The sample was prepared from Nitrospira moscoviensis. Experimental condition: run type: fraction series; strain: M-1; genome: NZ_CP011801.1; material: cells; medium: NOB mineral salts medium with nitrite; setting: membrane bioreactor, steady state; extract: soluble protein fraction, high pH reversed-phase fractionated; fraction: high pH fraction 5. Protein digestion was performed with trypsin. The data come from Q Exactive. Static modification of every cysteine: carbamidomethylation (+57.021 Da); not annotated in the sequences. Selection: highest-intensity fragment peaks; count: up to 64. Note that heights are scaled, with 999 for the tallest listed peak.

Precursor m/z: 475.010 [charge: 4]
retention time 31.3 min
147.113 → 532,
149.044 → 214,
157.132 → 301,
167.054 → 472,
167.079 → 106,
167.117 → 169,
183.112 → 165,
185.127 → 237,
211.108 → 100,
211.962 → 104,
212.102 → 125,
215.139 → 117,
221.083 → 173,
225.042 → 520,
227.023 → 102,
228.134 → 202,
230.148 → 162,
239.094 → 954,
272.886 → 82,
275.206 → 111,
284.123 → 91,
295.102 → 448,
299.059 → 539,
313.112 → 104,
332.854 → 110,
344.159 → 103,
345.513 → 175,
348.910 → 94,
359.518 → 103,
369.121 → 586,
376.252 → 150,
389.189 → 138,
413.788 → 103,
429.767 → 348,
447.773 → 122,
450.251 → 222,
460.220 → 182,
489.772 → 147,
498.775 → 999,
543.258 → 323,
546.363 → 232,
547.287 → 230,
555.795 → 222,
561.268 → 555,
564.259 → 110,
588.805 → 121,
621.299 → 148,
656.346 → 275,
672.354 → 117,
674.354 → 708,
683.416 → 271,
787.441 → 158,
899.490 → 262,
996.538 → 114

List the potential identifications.
1. KMEATLLNPSEHGLTKK - almost certain

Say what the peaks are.
147.113,y1
212.102,internal NP
215.139,internal TL
228.134,internal LN
230.148,internal TK
275.206,y2
332.854,y9(3+)
376.252,y3
389.189,b3
450.251,y8(2+)
460.220,b4
489.772,y9-H2O(2+)
498.775,y9(2+)
543.258,b5-H2O
546.363,y5
547.287,y10-NH3(2+)
555.795,y10(2+)
561.268,b5
621.299,internal PSEHGL
656.346,b6-H2O
674.354,b6
683.416,y6
787.441,b7
899.490,y8
996.538,y9

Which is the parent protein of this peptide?
Small ribosomal subunit protein uS2 (rpsB, A0A0K2GB56), residues 116 to 132.